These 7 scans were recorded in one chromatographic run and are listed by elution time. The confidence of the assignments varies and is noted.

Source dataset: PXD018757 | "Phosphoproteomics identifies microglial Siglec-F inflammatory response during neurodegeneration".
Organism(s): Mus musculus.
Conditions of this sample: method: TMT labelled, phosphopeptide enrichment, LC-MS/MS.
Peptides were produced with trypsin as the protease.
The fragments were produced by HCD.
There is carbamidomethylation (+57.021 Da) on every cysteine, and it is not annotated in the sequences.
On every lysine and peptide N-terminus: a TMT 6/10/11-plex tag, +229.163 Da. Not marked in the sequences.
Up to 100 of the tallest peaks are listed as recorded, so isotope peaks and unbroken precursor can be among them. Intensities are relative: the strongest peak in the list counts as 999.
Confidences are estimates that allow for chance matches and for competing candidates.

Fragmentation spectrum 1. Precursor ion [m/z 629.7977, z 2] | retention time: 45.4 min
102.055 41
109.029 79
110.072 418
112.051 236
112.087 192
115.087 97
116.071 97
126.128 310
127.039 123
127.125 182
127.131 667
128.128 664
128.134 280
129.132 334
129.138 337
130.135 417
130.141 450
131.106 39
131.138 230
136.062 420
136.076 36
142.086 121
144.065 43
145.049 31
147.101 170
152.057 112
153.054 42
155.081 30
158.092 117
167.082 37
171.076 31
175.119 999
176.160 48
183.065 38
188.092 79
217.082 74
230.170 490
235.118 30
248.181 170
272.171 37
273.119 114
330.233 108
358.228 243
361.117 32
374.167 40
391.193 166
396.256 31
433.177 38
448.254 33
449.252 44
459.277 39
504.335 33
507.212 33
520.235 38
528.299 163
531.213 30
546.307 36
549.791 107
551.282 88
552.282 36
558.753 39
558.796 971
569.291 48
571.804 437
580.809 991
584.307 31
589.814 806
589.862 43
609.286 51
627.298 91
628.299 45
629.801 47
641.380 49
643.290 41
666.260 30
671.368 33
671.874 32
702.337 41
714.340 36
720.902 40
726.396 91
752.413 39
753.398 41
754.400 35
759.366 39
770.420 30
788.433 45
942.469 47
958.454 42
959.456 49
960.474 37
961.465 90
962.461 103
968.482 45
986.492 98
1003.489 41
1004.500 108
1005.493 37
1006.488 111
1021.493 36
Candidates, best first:
  QTS(+79.97)IETDR | 0.98
Mods: phosphorylation on S3; Chemical formula: C45[13C]4H85N13[15N]O22P; Intensity explained: 53%; Bonds covered: 5 of 7; From protein: Rab5 GDP/GTP exchange factor (Rabgef1, Q9JM13); Taxon: Mus musculus
Explained peaks:
175.119	y1
391.193	y3
520.235	y4
358.228	b1
459.277	b2
158.092	y1-NH3
273.119	y2-NH3
374.167	y3-NH3
702.337	y6-H3PO4
528.299	b3-H3PO4
641.380	b4-H3PO4
770.420	b5-H3PO4
986.492	b7-H3PO4
330.233	a1
580.809	precursor-H3PO4 2+
629.801	precursor 2+
102.055	imm. E
112.087	imm. R-NH3
230.170	tag ion
126.128	tag reporter
127.125	tag reporter
127.131	tag reporter
128.128	tag reporter
128.134	tag reporter
129.132	tag reporter
129.138	tag reporter
130.135	tag reporter
130.141	tag reporter
131.138	tag reporter

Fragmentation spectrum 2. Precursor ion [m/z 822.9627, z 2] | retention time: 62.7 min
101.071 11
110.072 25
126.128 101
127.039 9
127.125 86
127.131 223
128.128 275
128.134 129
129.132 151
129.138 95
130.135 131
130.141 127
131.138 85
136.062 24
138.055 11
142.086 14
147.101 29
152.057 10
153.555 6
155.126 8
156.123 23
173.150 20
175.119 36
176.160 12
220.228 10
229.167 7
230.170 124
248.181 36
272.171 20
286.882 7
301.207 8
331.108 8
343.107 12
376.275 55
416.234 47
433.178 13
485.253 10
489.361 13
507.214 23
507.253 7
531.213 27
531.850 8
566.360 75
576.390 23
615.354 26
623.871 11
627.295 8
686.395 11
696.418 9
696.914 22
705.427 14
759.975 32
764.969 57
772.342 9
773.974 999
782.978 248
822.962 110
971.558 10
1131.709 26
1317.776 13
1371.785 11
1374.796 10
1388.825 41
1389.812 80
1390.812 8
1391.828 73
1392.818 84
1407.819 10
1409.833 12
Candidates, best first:
  ADS(+79.97)KESLK | 0.99
Mods: phosphorylation on S3; Chemical formula: C60[13C]12H125N13[15N]3O24P; Intensity explained: 72%; Bonds covered: 7 of 7; From protein: Microtubule-associated protein 1A (Map1a, Q9QYR6); Taxon: Mus musculus
Explained peaks:
376.275	y1
489.361	y2
576.390	y3
705.427	y4
531.850	y5 2+
615.354	y6 2+
301.207	b1
416.234	b2
1131.709	y6-H3PO4
566.360	y6-H3PO4 2+
623.871	y7-H3PO4 2+
485.253	b3-H3PO4
971.558	b5-H3PO4
773.974	precursor-H3PO4 2+
822.962	precursor 2+
230.170	tag ion
126.128	tag reporter
127.125	tag reporter
127.131	tag reporter
128.128	tag reporter
128.134	tag reporter
129.132	tag reporter
129.138	tag reporter
130.135	tag reporter
130.141	tag reporter
131.138	tag reporter

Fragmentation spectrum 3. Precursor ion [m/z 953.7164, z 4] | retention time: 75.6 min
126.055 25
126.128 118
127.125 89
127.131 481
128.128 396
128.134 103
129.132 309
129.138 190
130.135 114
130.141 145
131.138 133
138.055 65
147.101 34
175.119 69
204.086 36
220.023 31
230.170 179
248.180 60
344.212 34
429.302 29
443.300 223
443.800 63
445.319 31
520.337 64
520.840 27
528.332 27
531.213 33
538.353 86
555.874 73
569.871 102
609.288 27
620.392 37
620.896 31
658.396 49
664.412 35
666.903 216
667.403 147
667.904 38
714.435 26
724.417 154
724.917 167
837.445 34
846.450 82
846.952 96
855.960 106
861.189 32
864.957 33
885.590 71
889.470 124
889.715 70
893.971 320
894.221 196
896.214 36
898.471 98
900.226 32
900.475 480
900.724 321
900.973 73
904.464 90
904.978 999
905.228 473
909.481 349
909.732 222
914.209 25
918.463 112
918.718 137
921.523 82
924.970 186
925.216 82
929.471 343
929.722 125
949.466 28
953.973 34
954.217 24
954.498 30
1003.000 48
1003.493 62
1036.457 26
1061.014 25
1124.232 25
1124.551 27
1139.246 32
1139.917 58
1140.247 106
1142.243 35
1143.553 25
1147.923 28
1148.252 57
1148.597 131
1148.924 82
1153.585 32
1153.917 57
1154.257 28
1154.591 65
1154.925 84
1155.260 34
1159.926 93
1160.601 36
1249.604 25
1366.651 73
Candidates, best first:
  NLAKPGVTSTS(+79.97)DS(+79.97)EDEDDQEGEKKR | 0.65
  NLAKPGVTS(+79.97)TSDS(+79.97)EDEDDQEGEKKR | 0.15
  NLAKPGVTST(+79.97)SDS(+79.97)EDEDDQEGEKKR | 0.10
From protein: PC4 and SFRS1-interacting protein (Psip1, Q99JF8); Taxon: Mus musculus
Explained peaks (first sequence):
175.119	y1
445.319	y3 2+
538.353	y5 2+
666.903	y7 2+
724.417	y8 2+
846.450	y10 2+
344.212	b1
528.332	b3
885.590	b4
443.300	b4 2+
520.337	b6 2+
569.871	b7 2+
620.392	b8 2+
714.435	b10 2+
658.396	y7-NH3 2+
837.445	y10-H2O 2+
1003.000	y13-H3PO4 2+
429.302	a2
949.466	precursor-NH3 4+
230.170	tag ion
126.128	tag reporter
127.125	tag reporter
127.131	tag reporter
128.128	tag reporter
128.134	tag reporter
129.132	tag reporter
129.138	tag reporter
130.135	tag reporter
130.141	tag reporter
131.138	tag reporter
443.800	b4 2+ 13C
520.840	b6 2+ 13C
620.896	b8 2+ 13C
667.403	y7 2+ 13C
667.904	y7 2+ 13C2
724.917	y8 2+ 13C
846.952	y10 2+ 13C
1003.493	y13-H3PO4 2+ 13C

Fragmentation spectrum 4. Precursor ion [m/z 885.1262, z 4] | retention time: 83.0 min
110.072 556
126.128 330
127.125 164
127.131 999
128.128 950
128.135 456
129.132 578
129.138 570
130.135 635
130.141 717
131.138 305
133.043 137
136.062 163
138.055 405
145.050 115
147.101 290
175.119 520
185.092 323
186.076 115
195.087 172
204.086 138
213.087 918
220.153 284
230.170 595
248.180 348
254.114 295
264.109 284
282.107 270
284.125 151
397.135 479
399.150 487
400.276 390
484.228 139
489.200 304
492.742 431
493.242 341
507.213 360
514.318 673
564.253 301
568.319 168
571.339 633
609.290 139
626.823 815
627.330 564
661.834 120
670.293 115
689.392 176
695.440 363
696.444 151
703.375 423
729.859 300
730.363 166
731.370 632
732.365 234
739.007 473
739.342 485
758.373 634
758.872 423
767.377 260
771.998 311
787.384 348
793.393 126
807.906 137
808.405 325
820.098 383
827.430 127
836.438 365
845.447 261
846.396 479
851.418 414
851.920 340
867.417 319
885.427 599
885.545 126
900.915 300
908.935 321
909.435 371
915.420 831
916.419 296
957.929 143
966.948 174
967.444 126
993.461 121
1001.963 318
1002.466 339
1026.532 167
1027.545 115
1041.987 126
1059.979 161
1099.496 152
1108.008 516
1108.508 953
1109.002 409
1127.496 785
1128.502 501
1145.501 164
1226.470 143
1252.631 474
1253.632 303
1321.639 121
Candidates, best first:
  GLNGCDS(+79.97)PDPDADDSVGHS(+79.97)PESEDKYR | 0.99
Mods: phosphorylation on S7 and phosphorylation on S19; Chemical formula: C133[13C]8H217N37[15N]2O61P2S; Intensity explained: 66%; Bonds covered: 10 of 26; From protein: Myocyte-specific enhancer factor 2C (Mef2c, Q8CFN5); Taxon: Mus musculus
Explained peaks:
175.119	y1
695.440	y3
1026.532	y6
1252.631	y8
626.823	y8 2+
957.929	y14 2+
400.276	b2
514.318	b3
571.339	b4
731.370	b5
846.396	b6
729.859	y10-H3PO4 2+
758.373	y11-H3PO4 2+
807.906	y12-H3PO4 2+
851.418	y13-H3PO4 2+
908.935	y14-H3PO4 2+
1001.963	y16-H3PO4 2+
1108.008	y18-H3PO4 2+
915.420	b7-H3PO4
1127.496	b9-H3PO4
703.375	a5
185.092	int PD-CO
195.087	int GH
213.087	int PD
284.125	int PDA
399.150	int DPDA
110.072	imm. H
133.043	imm. C(cam)
230.170	tag ion
126.128	tag reporter
127.125	tag reporter
127.131	tag reporter
128.128	tag reporter
128.135	tag reporter
129.132	tag reporter
129.138	tag reporter
130.135	tag reporter
130.141	tag reporter
131.138	tag reporter
627.330	y8 2+ 13C
696.444	y3 13C
730.363	y10-H3PO4 2+ 13C
758.872	y11-H3PO4 2+ 13C
851.920	y13-H3PO4 2+ 13C
909.435	y14-H3PO4 2+ 13C
916.419	b7-H3PO4 13C
1002.466	y16-H3PO4 2+ 13C
1108.508	y18-H3PO4 2+ 13C
1109.002	y18-H3PO4 2+ 13C2
1128.502	b9-H3PO4 13C
1253.632	y8 13C

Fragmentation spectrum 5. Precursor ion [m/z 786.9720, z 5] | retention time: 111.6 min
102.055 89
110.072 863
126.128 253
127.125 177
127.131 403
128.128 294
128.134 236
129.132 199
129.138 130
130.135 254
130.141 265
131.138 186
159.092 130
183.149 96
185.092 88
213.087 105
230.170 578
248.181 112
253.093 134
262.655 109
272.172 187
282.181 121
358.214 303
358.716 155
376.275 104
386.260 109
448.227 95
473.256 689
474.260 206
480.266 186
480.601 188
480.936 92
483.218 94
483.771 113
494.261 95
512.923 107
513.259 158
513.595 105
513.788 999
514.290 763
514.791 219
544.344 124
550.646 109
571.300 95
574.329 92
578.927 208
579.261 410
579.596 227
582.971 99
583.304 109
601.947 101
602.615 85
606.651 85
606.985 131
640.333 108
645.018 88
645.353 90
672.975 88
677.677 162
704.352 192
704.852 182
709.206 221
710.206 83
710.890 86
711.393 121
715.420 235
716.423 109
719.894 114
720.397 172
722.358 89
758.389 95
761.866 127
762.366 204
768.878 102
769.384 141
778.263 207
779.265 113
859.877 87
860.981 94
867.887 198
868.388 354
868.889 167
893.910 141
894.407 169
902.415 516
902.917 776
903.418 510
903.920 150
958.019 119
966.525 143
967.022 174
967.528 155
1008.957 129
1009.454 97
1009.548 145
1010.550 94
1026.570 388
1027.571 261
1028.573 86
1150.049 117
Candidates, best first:
  SSS(+79.97)PTSHWKPLAPDPS(+79.97)DDEHDPVDSISRPR | 0.75
  SS(+79.97)SPTSHWKPLAPDPS(+79.97)DDEHDPVDSISRPR | 0.20
From protein: Unconventional myosin-XVIIIa (Myo18a, Q9JMH9); Taxon: Mus musculus
Explained peaks (first sequence):
272.172	y2
715.420	y6
358.214	y6 2+
1026.570	y9
513.788	y9 2+
571.300	y10 2+
704.352	y12 2+
761.866	y13 2+
768.878	b9 2+
512.923	b9 3+
582.971	b11 3+
606.651	b12 3+
1009.548	y9-NH3
902.415	y16-H3PO4 2+
473.256	b3-H3PO4
758.389	b6-H3PO4
448.227	b7-H3PO4 2+
719.894	b9-H3PO4 2+
966.525	b14-H3PO4 2+
185.092	int PD-CO
213.087	int PD
253.093	int HD
282.181	int PLA
494.261	int PLAPD
544.344	int WK
102.055	imm. E
110.072	imm. H
159.092	imm. W
230.170	tag ion
126.128	tag reporter
127.125	tag reporter
127.131	tag reporter
128.128	tag reporter
128.134	tag reporter
129.132	tag reporter
129.138	tag reporter
130.135	tag reporter
130.141	tag reporter
131.138	tag reporter
358.716	y6 2+ 13C
474.260	b3-H3PO4 13C
513.259	b9 3+ 13C
513.595	b9 3+ 13C2
514.290	y9 2+ 13C
514.791	y9 2+ 13C2
583.304	b11 3+ 13C
606.985	b12 3+ 13C
704.852	y12 2+ 13C
716.423	y6 13C
720.397	b9-H3PO4 2+ 13C
762.366	y13 2+ 13C
769.384	b9 2+ 13C
902.917	y16-H3PO4 2+ 13C
903.418	y16-H3PO4 2+ 13C2
903.920	y16-H3PO4 2+ 13C3
967.022	b14-H3PO4 2+ 13C
967.528	b14-H3PO4 2+ 13C2
1010.550	y9-NH3 13C
1027.571	y9 13C
1028.573	y9 13C2

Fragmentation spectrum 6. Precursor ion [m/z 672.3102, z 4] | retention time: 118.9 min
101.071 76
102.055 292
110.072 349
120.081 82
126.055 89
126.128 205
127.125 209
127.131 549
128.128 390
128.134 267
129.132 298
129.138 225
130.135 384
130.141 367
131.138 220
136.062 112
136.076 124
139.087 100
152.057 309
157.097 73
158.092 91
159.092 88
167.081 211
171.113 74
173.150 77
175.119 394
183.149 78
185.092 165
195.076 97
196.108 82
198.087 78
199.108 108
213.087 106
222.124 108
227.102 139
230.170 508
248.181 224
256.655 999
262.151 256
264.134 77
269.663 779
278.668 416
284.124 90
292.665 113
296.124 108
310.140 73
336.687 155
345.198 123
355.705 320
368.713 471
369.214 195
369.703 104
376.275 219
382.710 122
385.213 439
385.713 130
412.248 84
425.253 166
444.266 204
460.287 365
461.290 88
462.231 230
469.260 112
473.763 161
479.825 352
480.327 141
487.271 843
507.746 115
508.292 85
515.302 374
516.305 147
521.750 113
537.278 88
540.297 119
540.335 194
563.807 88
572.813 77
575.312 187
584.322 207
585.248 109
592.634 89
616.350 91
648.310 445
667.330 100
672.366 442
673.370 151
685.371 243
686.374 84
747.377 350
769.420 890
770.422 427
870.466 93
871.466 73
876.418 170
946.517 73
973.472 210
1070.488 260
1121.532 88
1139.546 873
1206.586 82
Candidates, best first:
  DVATS(+79.97)PIS(+79.97)PTENNTTPPDALTR | 0.75
  DVATS(+79.97)PISPT(+79.97)ENNTTPPDALTR | 0.10
  DVATS(+79.97)PISPTENNT(+79.97)TPPDALTR | 0.10
From protein: Serine/threonine-protein kinase PAK 1 (Pak1, O88643); Taxon: Mus musculus
Explained peaks (first sequence):
175.119	y1
460.287	y4
575.312	y5
336.687	y6 2+
769.420	y7
385.213	y7 2+
870.466	y8
345.198	b1
444.266	b2
515.302	b3
616.350	b4
158.092	y1-NH3
685.371	b5-H3PO4
284.124	int PDA
310.140	int PPD
102.055	imm. E
230.170	tag ion
126.128	tag reporter
127.125	tag reporter
127.131	tag reporter
128.128	tag reporter
128.134	tag reporter
129.132	tag reporter
129.138	tag reporter
130.135	tag reporter
130.141	tag reporter
131.138	tag reporter
385.713	y7 2+ 13C
461.290	y4 13C
516.305	b3 13C
686.374	b5-H3PO4 13C
770.422	y7 13C
871.466	y8 13C

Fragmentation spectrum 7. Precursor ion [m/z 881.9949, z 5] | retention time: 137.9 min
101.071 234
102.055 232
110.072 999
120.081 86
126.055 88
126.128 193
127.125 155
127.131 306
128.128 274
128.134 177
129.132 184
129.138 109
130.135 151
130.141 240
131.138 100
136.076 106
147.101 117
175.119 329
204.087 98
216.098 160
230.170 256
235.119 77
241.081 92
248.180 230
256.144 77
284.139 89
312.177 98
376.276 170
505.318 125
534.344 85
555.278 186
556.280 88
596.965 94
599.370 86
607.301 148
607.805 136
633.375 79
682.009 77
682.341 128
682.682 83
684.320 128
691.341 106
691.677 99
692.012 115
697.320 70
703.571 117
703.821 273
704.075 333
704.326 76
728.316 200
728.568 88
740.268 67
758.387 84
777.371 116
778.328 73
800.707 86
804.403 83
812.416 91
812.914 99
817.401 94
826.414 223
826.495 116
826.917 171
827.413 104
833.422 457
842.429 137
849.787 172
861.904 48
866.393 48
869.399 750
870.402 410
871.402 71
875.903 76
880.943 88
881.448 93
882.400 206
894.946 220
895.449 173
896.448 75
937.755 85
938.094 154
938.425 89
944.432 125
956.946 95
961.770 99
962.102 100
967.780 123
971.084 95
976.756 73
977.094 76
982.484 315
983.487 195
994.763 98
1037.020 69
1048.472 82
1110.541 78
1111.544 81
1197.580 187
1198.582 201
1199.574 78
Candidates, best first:
  S(+79.97)ASQDRLEDVTTHHPWPCSTS(+79.97)QDALSQLGQEGWHR | 0.20
  S(+79.97)ASQDRLEDVTTHHPWPCS(+79.97)TSQDALSQLGQEGWHR | 0.20
  S(+79.97)ASQDRLEDVTTHHPWPCST(+79.97)SQDALSQLGQEGWHR | 0.10
  SAS(+79.97)QDRLEDVTTHHPWPCSTS(+79.97)QDALSQLGQEGWHR | 0.10
Explained peaks (first sequence):
175.119	y1
312.177	y2
555.278	y4
684.320	y5
869.399	y7
982.484	y8
1110.541	y9
1197.580	y10
682.341	y12-H2O 2+
607.301	b9-H3PO4 2+
826.414	b13-H3PO4 2+
866.393	b13-H2O 2+
894.946	b14-H3PO4 2+
101.071	imm. Q
102.055	imm. E
110.072	imm. H
230.170	tag ion
126.128	tag reporter
127.125	tag reporter
127.131	tag reporter
128.128	tag reporter
128.134	tag reporter
129.132	tag reporter
129.138	tag reporter
130.135	tag reporter
130.141	tag reporter
131.138	tag reporter
556.280	y4 13C
607.805	b9-H3PO4 2+ 13C
826.917	b13-H3PO4 2+ 13C
827.413	b13-H3PO4 2+ 13C2
870.402	y7 13C
871.402	y7 13C2
895.449	b14-H3PO4 2+ 13C
983.487	y8 13C
1111.544	y9 13C
1198.582	y10 13C